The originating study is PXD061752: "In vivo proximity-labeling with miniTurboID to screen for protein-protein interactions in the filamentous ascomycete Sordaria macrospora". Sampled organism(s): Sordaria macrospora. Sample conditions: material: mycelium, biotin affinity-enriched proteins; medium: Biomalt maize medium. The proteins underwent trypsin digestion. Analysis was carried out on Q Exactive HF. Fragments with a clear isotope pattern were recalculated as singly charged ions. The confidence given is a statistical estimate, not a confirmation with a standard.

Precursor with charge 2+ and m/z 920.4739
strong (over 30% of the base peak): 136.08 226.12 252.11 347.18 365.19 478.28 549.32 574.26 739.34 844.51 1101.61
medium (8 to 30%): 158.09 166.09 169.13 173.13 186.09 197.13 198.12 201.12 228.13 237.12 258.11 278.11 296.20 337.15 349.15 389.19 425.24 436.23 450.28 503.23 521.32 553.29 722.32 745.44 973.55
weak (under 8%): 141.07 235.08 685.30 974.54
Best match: HNLIAPVVEQPQYNAF
ID confidence: near certain
Share of listed intensity explained: 92% | Bond coverage: 10 of 15 | Source protein: NADP-dependent oxidoreductase domain-containing protein (SMACR_00541, A0A8S8ZX50) | Residues: 237-252 | Species: Sordaria macrospora | Observed mass: 1838.933 Da | Order taken from the database: H1-N2, P6-V7, P11-N14
Identified fragments: immonium Y = 136.08, NA-CO internal = 158.09, y1 = 166.09, PV-CO internal = 169.13, NA internal = 186.09, PV internal = 197.13, QP-CO internal = 198.12, QP internal = 226.12, NL internal = 228.13, b2-NH3 = 235.08, y2 = 237.12, b2 = 252.11, EQ internal = 258.11, YN internal = 278.11, PVV internal = 296.20, b3-H2O = 347.18, YNA internal = 349.15, b3 = 365.19, PQY internal = 389.19, PVVE internal = 425.24, a4 = 450.28, b4 = 478.28, PQYN internal = 503.23, a5 = 521.32, b5 = 549.32, PQYNA internal = 574.26, y6-NH3 = 722.32, y6 = 739.34, b7 = 745.44, b8 = 844.51, b9 = 973.55, b10 = 1101.61